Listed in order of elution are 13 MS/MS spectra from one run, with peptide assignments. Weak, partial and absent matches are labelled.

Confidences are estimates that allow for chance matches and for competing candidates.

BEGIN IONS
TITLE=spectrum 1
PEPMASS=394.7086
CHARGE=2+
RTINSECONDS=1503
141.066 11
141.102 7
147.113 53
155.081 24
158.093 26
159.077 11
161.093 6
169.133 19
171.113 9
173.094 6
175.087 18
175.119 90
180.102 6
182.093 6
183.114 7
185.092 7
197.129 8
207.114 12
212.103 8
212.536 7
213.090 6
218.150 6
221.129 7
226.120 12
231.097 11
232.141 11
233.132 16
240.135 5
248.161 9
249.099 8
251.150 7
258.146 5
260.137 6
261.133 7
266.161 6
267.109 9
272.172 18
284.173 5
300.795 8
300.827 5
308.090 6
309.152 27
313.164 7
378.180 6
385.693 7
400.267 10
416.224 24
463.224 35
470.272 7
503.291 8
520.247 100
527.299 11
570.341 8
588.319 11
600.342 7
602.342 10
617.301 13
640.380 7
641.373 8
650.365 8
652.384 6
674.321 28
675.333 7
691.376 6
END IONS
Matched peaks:
y6 520.247
y1 175.119
y5 463.224
y8 674.321
y7++ 309.152
y1-NH3 158.093
y7 617.301
b2 171.113
internal GPG 212.103
prec-NH3++ 385.693
Peptide candidates:
#1 LGPGGGSSR at M+1 (99%)

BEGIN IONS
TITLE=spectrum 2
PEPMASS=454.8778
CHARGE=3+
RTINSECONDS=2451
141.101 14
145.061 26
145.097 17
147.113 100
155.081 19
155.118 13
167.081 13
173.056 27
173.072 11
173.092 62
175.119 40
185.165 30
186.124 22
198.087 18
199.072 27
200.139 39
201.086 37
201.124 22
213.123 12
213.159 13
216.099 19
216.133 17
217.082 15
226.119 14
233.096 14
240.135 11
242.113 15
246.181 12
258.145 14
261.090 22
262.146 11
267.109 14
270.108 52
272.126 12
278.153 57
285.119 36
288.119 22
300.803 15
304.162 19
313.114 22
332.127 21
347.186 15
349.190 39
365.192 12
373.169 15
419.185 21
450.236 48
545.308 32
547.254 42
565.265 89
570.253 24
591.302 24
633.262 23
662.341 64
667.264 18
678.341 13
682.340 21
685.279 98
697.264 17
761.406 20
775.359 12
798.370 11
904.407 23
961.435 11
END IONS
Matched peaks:
y1 147.113
b7 685.279
y5 565.265
y2 278.153
internal DTA-H2O 270.108
y4 450.236
y5-H2O 547.254
y3 349.190
b2 173.056
a2 145.061
b6-H2O 570.253
y8 904.407
internal DTA 288.119
b4-H2O 313.114
a3 216.099
b7-H2O 667.264
y6 678.341
y7 775.359
Peptide candidates:
#1 GDASKED[Dehydrated]IDTAMK (75%)
#2 GDASKE[Dehydrated]DIDTAMK (5%)
These differ only in where the modification sits.

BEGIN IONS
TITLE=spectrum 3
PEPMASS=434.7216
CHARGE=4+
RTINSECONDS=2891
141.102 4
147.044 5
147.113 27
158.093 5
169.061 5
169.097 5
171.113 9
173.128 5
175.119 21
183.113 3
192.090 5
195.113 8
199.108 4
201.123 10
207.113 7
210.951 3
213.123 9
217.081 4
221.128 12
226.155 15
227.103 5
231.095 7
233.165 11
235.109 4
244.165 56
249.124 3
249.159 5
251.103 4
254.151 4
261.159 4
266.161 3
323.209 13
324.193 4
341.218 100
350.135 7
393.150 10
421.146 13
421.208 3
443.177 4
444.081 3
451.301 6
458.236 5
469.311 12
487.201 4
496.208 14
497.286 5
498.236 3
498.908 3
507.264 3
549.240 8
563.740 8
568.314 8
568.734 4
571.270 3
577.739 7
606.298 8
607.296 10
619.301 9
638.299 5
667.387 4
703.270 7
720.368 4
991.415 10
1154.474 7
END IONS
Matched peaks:
y3 341.218
y2 244.165
y1 147.113
y2-H2O 226.155
b9++ 496.208
b4 421.146
y3-H2O 323.209
y4 469.311
a4 393.150
b9 991.415
y3++ 171.113
internal PP 195.113
b5 549.240
internal ET 231.095
b10++ 577.739
b10 1154.474
y4-H2O 451.301
y6+++ 249.159
internal PE 227.103
b2-H2O 169.061
b9-H2O++ 487.201
y3-NH3 324.193
b10-H2O++ 568.734
internal PE-CO 199.108
internal TD 217.081
internal PETD 443.177
internal HK 266.161
b13+++ 498.236
Peptide candidates:
#1 EGN[Ammonia-loss]HKPETDYLKPPK (70%)

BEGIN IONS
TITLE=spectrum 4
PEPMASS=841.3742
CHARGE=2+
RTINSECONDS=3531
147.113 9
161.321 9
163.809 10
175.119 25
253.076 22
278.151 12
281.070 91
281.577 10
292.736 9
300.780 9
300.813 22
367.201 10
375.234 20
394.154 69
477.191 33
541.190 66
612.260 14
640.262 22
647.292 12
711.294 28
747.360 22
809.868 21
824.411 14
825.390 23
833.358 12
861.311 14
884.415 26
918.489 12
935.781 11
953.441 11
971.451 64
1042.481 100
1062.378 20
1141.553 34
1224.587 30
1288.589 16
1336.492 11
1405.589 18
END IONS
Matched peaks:
y9 1042.481
b2 281.070
b3 394.154
b4 541.190
y8 971.451
y10 1141.553
b4-CH4SO 477.191
y11-CH4SO 1224.587
b6 711.294
y7 884.415
y1 175.119
y6 747.360
a2 253.076
b5 640.262
y3 375.234
y11 1288.589
a5 612.260
b6-CH4SO 647.292
y8-H2O 953.441
Peptide candidates:
#1 C[Pyro-carbamidomethyl]HLM[Oxidation]VASHNEESIR (75%)

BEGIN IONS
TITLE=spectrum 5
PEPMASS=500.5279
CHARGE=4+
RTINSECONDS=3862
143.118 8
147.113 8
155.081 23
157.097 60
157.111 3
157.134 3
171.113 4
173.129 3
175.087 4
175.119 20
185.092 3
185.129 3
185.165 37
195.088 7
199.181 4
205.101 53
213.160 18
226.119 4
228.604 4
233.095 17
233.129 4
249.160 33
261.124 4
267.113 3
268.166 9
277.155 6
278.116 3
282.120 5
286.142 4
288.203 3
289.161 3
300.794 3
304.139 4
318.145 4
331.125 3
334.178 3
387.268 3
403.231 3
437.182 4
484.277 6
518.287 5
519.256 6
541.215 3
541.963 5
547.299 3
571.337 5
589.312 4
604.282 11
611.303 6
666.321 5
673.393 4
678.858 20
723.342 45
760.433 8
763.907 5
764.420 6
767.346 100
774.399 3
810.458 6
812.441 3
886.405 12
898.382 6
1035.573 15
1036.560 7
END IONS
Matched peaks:
a2 185.165
y1 175.119
y11++ 678.858
b2 213.160
y8 1035.573
internal PGL 268.166
y6 810.458
y13++ 763.907
y14+++ 541.963
y8++ 518.287
internal PGLPSH 589.312
internal YPG 318.145
y5 673.393
b15+++ 547.299
y14++ 812.441
Peptide candidates:
#1 VIYPGLPSHPQHELAK[Carbamidomethyl]R (55%)
#2 VIYPGLPSHPQH[Carbamidomethyl]ELAKR (10%)
#3 VIYPGLPSHPQHE[Carbamidomethyl]LAKR (10%)
These differ only in where the modification sits.

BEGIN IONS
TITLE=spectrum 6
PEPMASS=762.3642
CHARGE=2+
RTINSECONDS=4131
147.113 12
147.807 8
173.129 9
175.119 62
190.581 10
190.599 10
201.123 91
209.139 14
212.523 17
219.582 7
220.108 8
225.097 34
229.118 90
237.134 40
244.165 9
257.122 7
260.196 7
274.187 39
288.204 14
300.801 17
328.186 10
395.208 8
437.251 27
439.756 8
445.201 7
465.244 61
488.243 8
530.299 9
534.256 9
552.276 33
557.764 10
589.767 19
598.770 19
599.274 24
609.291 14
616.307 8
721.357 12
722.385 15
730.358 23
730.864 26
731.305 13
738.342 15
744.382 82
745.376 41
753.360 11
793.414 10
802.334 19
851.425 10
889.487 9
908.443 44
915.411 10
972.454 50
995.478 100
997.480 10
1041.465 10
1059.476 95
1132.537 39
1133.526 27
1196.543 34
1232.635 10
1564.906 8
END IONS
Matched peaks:
y9 1059.476
a2 201.123
b2 229.118
y1 175.119
b4 465.244
y8 972.454
internal VH 237.134
y10 1196.543
internal HS 225.097
b5 552.276
a4 437.251
y10++ 13C 599.274
y10++ 598.770
y6 802.334
y10-H2O++ 589.767
b7 722.385
internal VH-CO 209.139
b6 609.291
y5 731.305
prec-H2O++ 753.360
b8 793.414
y7 915.411
y9-H2O 1041.465
b3 328.186
Peptide candidates:
#1 DIVHSGLAYTM[Dioxidation]ER (85%)

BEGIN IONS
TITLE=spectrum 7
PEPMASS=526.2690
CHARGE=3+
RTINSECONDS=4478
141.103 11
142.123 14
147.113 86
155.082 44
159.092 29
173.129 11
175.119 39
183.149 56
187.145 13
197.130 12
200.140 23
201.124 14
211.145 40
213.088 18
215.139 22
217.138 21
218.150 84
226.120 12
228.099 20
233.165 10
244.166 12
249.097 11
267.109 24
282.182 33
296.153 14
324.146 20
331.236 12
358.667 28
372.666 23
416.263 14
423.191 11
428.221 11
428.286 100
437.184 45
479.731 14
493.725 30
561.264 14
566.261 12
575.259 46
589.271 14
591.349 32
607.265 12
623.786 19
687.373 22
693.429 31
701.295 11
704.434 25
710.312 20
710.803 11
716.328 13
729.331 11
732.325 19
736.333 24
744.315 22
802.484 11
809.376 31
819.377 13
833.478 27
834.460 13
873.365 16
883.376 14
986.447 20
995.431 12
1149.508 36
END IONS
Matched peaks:
y4 428.286
y1 147.113
y2 218.150
internal PI-CO 183.149
b9++ 575.259
b7++ 437.184
b2 155.082
internal PI 211.145
b9 1149.508
internal PIA 282.182
y5 591.349
b8++ 493.725
imm(W) 159.092
y7 833.478
y6 704.434
internal EH 267.109
y2-H2O 200.140
b6++ 372.666
b6 744.315
b8 986.447
internal HW 324.146
b10++ 623.786
b7 873.365
y2-NH3 201.124
internal HW-CO 296.153
a6 716.328
b9-H2O++ 566.261
y3 331.236
b5 607.265
internal EH-H2O 249.097
Peptide candidates:
#1 GPEHWHELYPIAK (99%)

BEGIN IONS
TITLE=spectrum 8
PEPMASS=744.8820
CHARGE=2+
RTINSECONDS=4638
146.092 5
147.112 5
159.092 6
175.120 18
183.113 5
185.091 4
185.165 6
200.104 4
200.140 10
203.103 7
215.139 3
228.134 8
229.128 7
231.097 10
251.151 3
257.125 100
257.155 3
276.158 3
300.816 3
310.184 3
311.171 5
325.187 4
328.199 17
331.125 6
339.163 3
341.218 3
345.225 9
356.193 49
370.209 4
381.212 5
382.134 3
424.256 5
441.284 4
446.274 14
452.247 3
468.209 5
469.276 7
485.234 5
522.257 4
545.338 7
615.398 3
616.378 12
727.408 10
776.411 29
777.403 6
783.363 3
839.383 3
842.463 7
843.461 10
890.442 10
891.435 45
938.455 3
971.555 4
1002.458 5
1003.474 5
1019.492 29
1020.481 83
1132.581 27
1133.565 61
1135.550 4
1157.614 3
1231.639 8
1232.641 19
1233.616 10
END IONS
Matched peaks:
b3 257.125
y9 1020.481
y10 1133.565
b4 356.193
y8 891.435
y7 776.411
y11 1232.641
y1 175.120
y3-NH3 328.199
y4 446.274
y6 616.378
internal QV-CO 200.140
y3 345.225
internal QV 228.134
b5 469.276
a3 229.128
y5 545.338
y9-H2O 1002.458
internal AQ 200.104
a5 441.284
internal QVI 341.218
b5-NH3 452.247
b4-NH3 339.163
Peptide candidates:
#1 GAQVIEN[Deamidated]C[Carbamidomethyl]AVTGIR (99%)

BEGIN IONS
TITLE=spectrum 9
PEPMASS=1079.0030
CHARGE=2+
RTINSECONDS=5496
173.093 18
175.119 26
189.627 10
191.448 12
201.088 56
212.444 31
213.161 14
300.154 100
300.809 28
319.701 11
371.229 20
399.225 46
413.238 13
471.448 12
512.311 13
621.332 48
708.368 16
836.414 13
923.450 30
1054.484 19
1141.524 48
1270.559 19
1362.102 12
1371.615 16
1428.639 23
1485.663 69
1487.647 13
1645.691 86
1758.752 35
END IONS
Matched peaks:
b3 300.154
y15 1645.691
y14 1485.663
b2 201.088
y5 621.332
y10 1141.524
b4 399.225
y16 1758.752
y8 923.450
y1 175.119
y13 1428.639
a4 371.229
y11 1270.559
y9 1054.484
a2 173.093
y12 1371.615
y6 708.368
internal VL 213.161
y7 836.414
b5 512.311
Peptide candidates:
#1 AEVVLC[Carbamidomethyl]GGTESMSQSPYSVR (99%)

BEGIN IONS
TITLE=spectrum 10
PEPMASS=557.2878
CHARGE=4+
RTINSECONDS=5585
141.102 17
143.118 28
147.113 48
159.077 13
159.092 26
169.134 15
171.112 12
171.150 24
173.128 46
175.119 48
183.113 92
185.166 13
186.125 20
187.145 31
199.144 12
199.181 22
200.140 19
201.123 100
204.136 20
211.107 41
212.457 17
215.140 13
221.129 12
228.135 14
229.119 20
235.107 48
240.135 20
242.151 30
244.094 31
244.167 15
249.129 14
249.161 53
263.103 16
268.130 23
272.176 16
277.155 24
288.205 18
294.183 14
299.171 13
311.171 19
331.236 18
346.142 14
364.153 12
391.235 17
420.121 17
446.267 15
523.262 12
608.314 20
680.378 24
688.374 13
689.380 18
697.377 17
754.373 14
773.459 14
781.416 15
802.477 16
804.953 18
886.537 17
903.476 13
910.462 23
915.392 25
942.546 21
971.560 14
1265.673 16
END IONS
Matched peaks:
a2 201.123
y1 147.113
b2-H2O 211.107
internal GAD 244.094
y6 680.378
b3-H2O 268.130
y8 910.462
b2 229.119
y2-H2O 200.140
y3 331.236
y12++ 697.377
y11 1265.673
y7 781.416
y4 446.267
internal DFT-H2O 346.142
internal VGA 228.135
internal QVA 299.171
y12-H2O++ 688.374
internal DFT 364.153
Peptide candidates:
#1 EVGADFTIQVAK[Carbamidomethyl]ETPHDIAK (35%)

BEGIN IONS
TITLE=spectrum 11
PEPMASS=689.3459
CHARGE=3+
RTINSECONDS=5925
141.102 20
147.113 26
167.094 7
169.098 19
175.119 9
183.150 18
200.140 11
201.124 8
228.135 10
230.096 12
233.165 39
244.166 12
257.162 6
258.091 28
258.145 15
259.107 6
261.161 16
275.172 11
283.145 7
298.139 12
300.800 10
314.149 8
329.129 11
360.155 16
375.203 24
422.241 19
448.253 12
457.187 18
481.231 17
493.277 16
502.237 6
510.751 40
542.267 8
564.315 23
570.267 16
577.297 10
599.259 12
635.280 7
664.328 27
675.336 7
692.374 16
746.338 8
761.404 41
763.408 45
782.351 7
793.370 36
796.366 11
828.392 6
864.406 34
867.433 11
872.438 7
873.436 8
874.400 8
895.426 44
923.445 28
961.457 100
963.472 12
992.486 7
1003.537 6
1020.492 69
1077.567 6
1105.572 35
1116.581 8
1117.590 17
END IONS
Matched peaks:
y9 961.457
b7 895.426
a2 233.165
y7 793.370
b9 1105.572
y8 864.406
y6 664.328
internal FDH[Carbamidomethyl] 457.187
y9++ 481.231
b2 261.161
b4 570.267
y4 448.253
internal PAE 298.139
a7 867.433
b6 796.366
y5 577.297
y1 175.119
b8 992.486
Peptide candidates:
#1 LFDH[Carbamidomethyl]PEVPIPAESESVSR (70%)

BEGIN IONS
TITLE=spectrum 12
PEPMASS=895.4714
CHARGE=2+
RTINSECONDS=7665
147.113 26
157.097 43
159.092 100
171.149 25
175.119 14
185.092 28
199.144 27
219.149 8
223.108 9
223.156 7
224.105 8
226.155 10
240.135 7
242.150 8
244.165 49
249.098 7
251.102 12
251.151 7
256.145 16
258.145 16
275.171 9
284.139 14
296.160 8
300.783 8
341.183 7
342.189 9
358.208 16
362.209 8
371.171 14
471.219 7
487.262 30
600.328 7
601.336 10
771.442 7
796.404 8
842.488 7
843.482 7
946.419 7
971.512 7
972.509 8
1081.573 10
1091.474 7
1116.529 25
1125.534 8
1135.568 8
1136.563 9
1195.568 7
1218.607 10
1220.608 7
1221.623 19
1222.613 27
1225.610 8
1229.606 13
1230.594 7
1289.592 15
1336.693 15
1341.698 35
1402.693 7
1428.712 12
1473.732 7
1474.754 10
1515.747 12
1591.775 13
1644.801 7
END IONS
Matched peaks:
y12 1341.698
b2 199.144
y1 147.113
a2 171.149
y2-NH3 258.145
b12 1289.592
y14 1591.775
y13 1428.712
b14 1515.747
y10 1081.573
y2 275.171
y14++ 796.404
b3 362.209
b13 1402.693
Peptide candidates:
#1 VVYSPYGSLATEILQK, carrying a sodium ion in place of a proton (+21.982 Da) at an undetermined site (90%)

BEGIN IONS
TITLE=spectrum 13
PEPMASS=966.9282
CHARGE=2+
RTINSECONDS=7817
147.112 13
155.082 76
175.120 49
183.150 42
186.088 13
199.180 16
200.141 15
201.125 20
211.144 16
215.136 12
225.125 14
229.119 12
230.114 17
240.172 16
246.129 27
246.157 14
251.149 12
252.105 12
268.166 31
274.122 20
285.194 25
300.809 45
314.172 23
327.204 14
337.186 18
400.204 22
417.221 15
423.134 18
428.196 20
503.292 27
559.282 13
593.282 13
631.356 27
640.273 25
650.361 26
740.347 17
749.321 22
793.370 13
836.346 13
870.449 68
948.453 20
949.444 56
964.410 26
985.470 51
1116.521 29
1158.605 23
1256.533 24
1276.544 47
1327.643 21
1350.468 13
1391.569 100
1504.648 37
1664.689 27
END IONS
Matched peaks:
y11 1391.569
b2 155.082
y7 870.449
y8 985.470
y1 175.120
y10 1276.544
internal PL-CO 183.150
y12 1504.648
b3 268.166
y9 1116.521
internal LC[Carbamidomethyl]-CO 246.129
y13 1664.689
y4 503.292
y5 650.361
a4 400.204
internal LC[Carbamidomethyl] 274.122
b4 428.196
internal SL 201.125
internal PL 211.144
a3 240.172
internal ID 229.119
Peptide candidates:
#1 GPLC[Carbamidomethyl]IDC[Carbamidomethyl]MDGYFSLQR at M+1 (99%)

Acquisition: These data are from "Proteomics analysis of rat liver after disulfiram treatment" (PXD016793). Organism of origin: Rattus norvegicus. Sample conditions: strain: Sprague-Dawley; material: liver; treatment: none (standard diet alone); dose: 0 mg/kg body weight; medium: standard diet; time: 12 weeks. Digestion enzyme: trypsin. Measured on Q Exactive (HCD).